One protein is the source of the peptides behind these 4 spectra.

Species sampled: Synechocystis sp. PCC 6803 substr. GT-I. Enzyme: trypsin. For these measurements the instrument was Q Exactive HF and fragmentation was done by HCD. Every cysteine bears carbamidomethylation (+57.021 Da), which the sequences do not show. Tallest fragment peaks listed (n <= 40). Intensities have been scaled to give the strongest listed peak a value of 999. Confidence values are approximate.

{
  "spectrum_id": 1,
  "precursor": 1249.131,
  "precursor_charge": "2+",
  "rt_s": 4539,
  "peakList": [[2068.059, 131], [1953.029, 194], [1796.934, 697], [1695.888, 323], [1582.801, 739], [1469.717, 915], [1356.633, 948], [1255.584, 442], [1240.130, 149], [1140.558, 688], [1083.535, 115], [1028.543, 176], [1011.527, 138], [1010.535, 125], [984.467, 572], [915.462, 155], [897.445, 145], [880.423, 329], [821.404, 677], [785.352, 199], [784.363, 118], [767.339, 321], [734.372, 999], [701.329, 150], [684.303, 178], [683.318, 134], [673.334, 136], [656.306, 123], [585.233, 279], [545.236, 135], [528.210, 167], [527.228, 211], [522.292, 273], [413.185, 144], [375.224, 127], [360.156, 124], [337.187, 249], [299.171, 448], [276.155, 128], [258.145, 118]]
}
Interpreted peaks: 276.155 = y(2) +EK; 375.224 = y(3) +V; 522.292 = y(4) +F; 734.372 = y(6) +PD; 821.404 = y(7) +S; 984.467 = y(8) +Y; 1083.535 = y(9) +V; 1140.558 = y(10) +G; 1255.584 = y(11) +D; 1356.633 = y(12) +T; 1469.717 = y(13) +L; 1582.801 = y(14) +L; 1695.888 = y(15) +L; 1796.934 = y(16) +T; 1953.029 = y(18) +GV; 2068.059 = y(19) +D; 299.171 = b(3) +QGL; 545.236 = b(5) +MD; 701.329 = b(7) +GV; 915.462 = b(9) +TL; 1028.543 = b(10) +L; 258.145 = y(2)-H2O; 413.185 = b(4)-NH3; 527.228 = b(5)-H2O; 528.210 = b(5)-NH3; 585.233 = b(6)-NH3; 683.318 = b(7)-H2O; 684.303 = b(7)-NH3; 784.363 = b(8)-H2O; 785.352 = b(8)-NH3; 897.445 = b(9)-H2O; 1010.535 = b(10)-H2O; 1011.527 = b(10)-NH3; 673.334 = a(7); 1240.130 = precursor-H2O^2+; 360.156 = LMD internal
Rank 1: QGLMDGVTLLLTDGVYSPDFVEK (0.99)

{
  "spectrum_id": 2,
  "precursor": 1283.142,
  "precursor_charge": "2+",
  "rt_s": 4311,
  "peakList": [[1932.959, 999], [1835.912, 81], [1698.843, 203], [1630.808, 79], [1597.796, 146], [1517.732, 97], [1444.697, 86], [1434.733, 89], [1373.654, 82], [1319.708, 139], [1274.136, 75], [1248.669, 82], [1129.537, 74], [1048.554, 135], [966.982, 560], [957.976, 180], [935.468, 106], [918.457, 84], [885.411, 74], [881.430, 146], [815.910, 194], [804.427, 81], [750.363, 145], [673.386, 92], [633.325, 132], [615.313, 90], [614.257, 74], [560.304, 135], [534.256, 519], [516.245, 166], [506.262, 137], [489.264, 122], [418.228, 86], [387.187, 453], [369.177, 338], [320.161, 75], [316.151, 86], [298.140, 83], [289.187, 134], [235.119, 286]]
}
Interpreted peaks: 289.187 = y(3) +AAK; 418.228 = y(4) +E; 489.264 = y(5) +A; 560.304 = y(6) +A; 673.386 = y(7) +L; 804.427 = y(8) +M; 935.468 = y(9) +M; 1048.554 = y(10) +L; 1248.669 = y(12) +TV; 1319.708 = y(13) +A; 1434.733 = y(14) +D; 1597.796 = y(15) +Y; 1698.843 = y(16) +T; 1835.912 = y(17) +H; 918.457 = y(17)^2+; 1932.959 = y(18) +P; 966.982 = y(18)^2+; 316.151 = b(3) +DVT; 387.187 = b(4) +A; 534.256 = b(5) +F; 633.325 = b(6) +V; 1517.732 = b(14); 1630.808 = b(15) +L; 815.910 = b(15)^2+; 881.430 = b(16)^2+ +M; 957.976 = y(18)-H2O^2+; 298.140 = b(3)-H2O; 369.177 = b(4)-H2O; 516.245 = b(5)-H2O; 615.313 = b(6)-H2O; 750.363 = b(14)-H2O^2+; 506.262 = a(5); 1274.136 = precursor-H2O^2+; 235.119 = PH internal; 320.161 = TAF internal; 614.257 = PHTYD internal
Rank 1: DVTAFVPHTYDATVLMMLAAEAAK (0.99)

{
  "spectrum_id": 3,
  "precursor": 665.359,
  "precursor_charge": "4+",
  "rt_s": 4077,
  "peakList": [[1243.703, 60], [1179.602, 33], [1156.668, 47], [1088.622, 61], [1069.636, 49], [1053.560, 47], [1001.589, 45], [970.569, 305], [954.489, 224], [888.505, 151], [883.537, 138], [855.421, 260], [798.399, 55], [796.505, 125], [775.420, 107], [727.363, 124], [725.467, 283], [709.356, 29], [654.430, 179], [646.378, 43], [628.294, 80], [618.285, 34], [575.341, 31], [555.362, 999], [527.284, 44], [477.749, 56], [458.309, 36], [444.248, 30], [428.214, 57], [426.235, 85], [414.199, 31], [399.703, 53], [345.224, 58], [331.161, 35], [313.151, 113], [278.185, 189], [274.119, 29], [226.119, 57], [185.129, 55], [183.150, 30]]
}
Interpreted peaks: 345.224 = y(3) +AVR; 458.309 = y(4) +I; 555.362 = y(5) +P; 278.185 = y(5)^2+; 654.430 = y(6) +V; 725.467 = y(7) +A; 796.505 = y(8) +A; 883.537 = y(9) +S; 970.569 = y(10) +S; 1069.636 = y(11) +V; 1156.668 = y(12) +S; 1243.703 = y(13) +S; 185.129 = b(2) +LA; 628.294 = b(6); 727.363 = b(7) +V; 798.399 = b(8) +A; 855.421 = b(9) +G; 954.489 = b(10) +V; 1053.560 = b(11) +V; 709.356 = b(7)-H2O; 1179.602 = b(13)-H2O; 414.199 = ADQV internal
Rank 1: LAEADQVAGVVGSFASSVSSAAVPIAVR (0.99)

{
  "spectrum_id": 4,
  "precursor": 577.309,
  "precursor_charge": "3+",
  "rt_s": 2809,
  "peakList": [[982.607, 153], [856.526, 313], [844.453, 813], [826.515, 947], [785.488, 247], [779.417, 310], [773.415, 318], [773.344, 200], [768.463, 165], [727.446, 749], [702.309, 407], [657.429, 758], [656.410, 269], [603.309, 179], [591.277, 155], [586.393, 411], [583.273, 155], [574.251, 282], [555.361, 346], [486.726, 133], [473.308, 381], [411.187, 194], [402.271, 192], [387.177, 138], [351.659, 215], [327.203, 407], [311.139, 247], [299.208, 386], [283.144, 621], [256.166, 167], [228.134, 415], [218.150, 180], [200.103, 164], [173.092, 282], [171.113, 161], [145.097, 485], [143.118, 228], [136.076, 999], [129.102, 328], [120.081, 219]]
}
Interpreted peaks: 218.150 = y(2) +AK; 402.271 = y(4) +AL; 473.308 = y(5) +A; 586.393 = y(6) +L; 657.429 = y(7) +A; 785.488 = y(8) +Q; 856.526 = y(9) +A; 779.417 = y(15)^2+; 173.092 = b(2) +TA; 583.273 = b(6); 129.102 = y(1)-H2O; 768.463 = y(8)-NH3; 145.097 = a(2); 256.166 = ALA internal; 411.187 = PPDT internal; 574.251 = PPDTY internal; 702.309 = PPDTYQ internal; 136.076 = imm Y
Rank 1: TAPPDTYQAQALAALAK (0.99)
Likely also present: GLGVVATPGILR, charge 2, m/z 576.86; its peaks: 171.113 = b(2); 228.134 = b(3); 327.203 = b(4); 555.361 = y(5); 656.410 = y(6); 727.446 = y(7); 826.515 = y(8); 982.607 = y(10)

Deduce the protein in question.
Periplasmic binding protein of ABC transporter for natural amino acids (natB, Q55387).

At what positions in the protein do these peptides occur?
LAEADQVAGVVGSFASSVSSAAVPIAVR (127-154), TAPPDTYQAQALAALAK (185-201), QGLMDGVTLLLTDGVYSPDFVEK (286-308), DVTAFVPHTYDATVLMMLAAEAAK (349-372).

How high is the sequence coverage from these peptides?
92/454 residues (20%).